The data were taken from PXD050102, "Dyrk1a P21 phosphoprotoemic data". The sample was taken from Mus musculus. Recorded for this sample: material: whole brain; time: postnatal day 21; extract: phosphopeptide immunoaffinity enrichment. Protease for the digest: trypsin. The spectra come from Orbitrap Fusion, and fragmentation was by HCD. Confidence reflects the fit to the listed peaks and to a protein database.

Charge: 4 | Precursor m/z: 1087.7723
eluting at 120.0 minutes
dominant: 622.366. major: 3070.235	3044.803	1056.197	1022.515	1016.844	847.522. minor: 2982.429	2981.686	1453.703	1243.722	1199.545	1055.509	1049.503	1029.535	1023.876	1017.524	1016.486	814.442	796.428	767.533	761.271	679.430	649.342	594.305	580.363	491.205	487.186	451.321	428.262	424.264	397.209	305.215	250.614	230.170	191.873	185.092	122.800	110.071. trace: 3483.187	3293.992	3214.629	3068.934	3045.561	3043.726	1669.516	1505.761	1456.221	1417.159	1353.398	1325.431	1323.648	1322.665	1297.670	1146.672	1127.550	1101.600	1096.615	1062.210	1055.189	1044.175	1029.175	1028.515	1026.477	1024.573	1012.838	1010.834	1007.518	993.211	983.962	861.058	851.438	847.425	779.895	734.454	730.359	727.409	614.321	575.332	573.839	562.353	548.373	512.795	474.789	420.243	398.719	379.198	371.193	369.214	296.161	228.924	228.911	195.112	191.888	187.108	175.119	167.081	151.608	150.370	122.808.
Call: [TMTpro]-GHDLSPLASDILTNTS[Phospho]GSM[Oxidation]DEGDDYLPPTTPAVEK[TMTpro] (less likely); or [TMTpro]-GHDLSPLASDILTNTSGS[Phospho]M[Oxidation]DEGDDYLPPTTPAVEK[TMTpro] (less likely); or [TMTpro]-GHDLSPLASDILT[Phospho]NTSGSM[Oxidation]DEGDDYLPPTTPAVEK[TMTpro] (less likely); or [TMTpro]-GHDLSPLASDILTNTSGSM[Oxidation]DEGDDY[Phospho]LPPTTPAVEK[TMTpro] (less likely)
These differ only in where the modification sits.
Measured neutral mass: 4347.060 Da
Explained peaks, taking the likeliest candidate: y1 +K[TMTpro] = 451.321; y2 +E = 580.363; y3 +V = 679.430; y5 +PA = 847.522; y5^2+ = 424.264; y6^2+ +T = 474.789; y8 +PT = 1146.672; y8^2+ = 573.839; y9 +P = 1243.722; y9^2+ = 622.366; b3 +[TMTpro]-GHD = 614.321; b4 +L = 727.409; b5 +S = 814.442; b7 +PL = 1024.573; b7^2+ = 512.795; b10 +ASD = 1297.670; b10^2+ = 649.342; y2-H2O = 562.353; b5-H2O = 796.428; b5-H2O^2+ = 398.719; internal PPT = 296.161; internal SPLA = 369.214; internal TTPA = 371.193; internal PPTT = 397.209; imm H = 110.071; whole tag = 305.215